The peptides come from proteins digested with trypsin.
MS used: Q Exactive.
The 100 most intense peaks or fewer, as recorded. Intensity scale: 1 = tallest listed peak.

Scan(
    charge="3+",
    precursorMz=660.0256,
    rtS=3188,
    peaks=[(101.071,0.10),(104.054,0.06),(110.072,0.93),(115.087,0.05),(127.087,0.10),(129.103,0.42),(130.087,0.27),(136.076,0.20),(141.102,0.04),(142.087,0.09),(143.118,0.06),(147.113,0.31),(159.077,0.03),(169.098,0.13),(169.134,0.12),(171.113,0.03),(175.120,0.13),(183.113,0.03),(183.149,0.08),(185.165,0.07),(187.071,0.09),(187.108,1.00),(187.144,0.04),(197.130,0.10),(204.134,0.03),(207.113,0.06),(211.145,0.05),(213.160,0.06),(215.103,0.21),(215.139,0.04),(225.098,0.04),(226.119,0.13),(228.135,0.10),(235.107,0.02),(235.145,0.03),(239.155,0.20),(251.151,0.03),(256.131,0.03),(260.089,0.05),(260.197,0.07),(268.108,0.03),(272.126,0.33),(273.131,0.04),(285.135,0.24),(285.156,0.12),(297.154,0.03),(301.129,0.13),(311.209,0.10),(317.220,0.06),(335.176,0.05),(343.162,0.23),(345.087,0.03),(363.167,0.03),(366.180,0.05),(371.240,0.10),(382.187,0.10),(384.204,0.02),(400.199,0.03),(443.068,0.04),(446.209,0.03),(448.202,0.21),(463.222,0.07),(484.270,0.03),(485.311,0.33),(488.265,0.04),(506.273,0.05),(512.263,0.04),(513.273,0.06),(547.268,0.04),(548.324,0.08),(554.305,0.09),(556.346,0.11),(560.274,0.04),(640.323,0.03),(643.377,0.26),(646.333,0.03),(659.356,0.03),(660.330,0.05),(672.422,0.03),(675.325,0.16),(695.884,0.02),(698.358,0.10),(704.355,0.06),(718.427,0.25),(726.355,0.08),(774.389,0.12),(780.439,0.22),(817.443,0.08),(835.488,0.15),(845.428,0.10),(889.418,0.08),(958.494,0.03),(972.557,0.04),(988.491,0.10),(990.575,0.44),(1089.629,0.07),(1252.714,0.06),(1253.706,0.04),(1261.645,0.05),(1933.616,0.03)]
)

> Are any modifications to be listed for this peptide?
The answer is no.

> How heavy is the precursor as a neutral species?
1977.055 Da, where the mass equals 3 times (m/z − 1.00728).

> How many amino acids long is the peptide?
19 residues.

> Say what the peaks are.
ion	m/z
y(1)+ +K	147.113
y(2)+ +I	260.197
y(3)+ +G	317.220
y(5)+ +PA	485.311
y(6)+ +A	556.346
y(7)+ +S	643.377
y(8)+ +H	780.439
y(10)+ +PL	990.575
y(12)+ +YV	1252.714
b(2)+ +DV	215.103
b(3)+ +G	272.126
b(4)+ +A	343.162
b(7)+ +VFH	726.355
b(8)+ +Y	889.418
b(9)+ +V	988.491
y(1)-H2O+	129.103
y(1)-NH3+	130.087
y(10)-H2O+	972.557
a(2)+	187.108
internal AP-CO	141.102
internal AV-CO	143.118
internal SA	159.077
internal AP	169.098
internal VP-CO	169.134
internal AV	171.113
internal PL-CO	183.149
internal VP	197.130
internal PL	211.145
internal HS	225.098
internal PAG	226.119
internal VGA	228.135
internal LH	251.151
internal SAP	256.131
internal FH	285.135
internal APAG	297.154
internal HY	301.129
internal VFH	384.204
internal HYV	400.199
internal FHY	448.202
internal PLHSA	506.273
internal VFHY	547.268
imm(H)	110.072
imm(Y)	136.076
b(3)+ 13C	273.131

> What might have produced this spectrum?
DVGAVFHYVPLHSAPAGIK
Match confidence: 99%

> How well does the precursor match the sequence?
We calculate m/z 660.0230, so the error is +3.9 ppm.